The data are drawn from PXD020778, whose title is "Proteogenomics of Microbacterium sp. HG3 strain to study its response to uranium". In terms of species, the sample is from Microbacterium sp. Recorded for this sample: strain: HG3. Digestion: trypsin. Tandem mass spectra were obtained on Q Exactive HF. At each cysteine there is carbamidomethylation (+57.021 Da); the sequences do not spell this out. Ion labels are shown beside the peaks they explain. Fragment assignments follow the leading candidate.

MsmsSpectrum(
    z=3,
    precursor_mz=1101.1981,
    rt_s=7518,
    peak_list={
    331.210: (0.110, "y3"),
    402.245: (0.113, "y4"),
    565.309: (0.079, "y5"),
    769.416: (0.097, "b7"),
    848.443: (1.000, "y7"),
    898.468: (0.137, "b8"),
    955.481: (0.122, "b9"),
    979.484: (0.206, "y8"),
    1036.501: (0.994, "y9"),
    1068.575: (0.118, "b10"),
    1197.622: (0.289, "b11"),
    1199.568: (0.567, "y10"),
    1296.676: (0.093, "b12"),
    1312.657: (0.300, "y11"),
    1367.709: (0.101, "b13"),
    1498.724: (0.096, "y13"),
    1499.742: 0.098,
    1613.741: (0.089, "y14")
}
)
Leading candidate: GLRDDLVEGLEVAGTYDGELYGMPWYAGVR (prob. 99%)
Mods: none; Formula: C148H221N37O47S; Intensity explained: 98%; Cleavages seen: 17 of 29; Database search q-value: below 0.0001; Residues the ladder does not order: G1-V7, G14-Y16, G18-E19, P24-W25, G28-R30